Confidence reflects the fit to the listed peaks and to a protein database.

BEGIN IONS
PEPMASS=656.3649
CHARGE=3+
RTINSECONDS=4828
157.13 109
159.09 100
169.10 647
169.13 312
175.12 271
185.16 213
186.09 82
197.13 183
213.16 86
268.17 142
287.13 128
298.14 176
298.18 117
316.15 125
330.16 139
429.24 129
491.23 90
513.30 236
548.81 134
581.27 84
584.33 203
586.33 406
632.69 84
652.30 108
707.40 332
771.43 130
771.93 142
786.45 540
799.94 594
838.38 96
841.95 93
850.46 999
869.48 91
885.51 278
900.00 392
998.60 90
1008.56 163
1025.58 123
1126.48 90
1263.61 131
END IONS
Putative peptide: APVTGQVFAAPGQAEVLRR
Estimated probability: 0.99
Modified residues: none | Calculated monoisotopic mass: 1966.0748 Da | Precursor error: -1.0 ppm | Taxon: Ruegeria pomeroyi | Precursor neutral mass: 1966.073 Da
Annotated peaks: y16²⁺ = 850.46; b2 = 169.10; y15²⁺ = 799.94; y17²⁺ = 900.00; y13²⁺ = 707.40; int PV-CO = 169.13; y1 = 175.12; y9²⁺ = 513.30; int VL-CO = 185.16; y11²⁺ = 584.33; int PV = 197.13; y9-NH3 = 1008.56; y14²⁺ iso1 = 771.93; b3 = 268.17; y10²⁺ = 548.81; y14²⁺ = 771.43; int TGQ = 287.13; y9 = 1025.58; int PVT = 298.18; y16-NH3²⁺ = 841.95; int VL = 213.16; y18³⁺ = 632.69; int GQ = 186.09

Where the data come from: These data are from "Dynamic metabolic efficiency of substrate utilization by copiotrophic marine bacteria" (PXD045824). Species listed for the study: Alteromonas macleodii and Ruegeria pomeroyi DSS-3. Protein extracts, tryptic digest; trap and C18 Reprosil-Gold nanoLC column, 190 min formic acid/acetonitrile gradient; Orbitrap Fusion, orbitrap MS1 at 240000 resolution, data-dependent ion-trap MS/MS, label-free. Experimental condition: strain: DSS-3; material: cells; medium: acetate. The digest was prepared with trypsin. Measured on Orbitrap Fusion.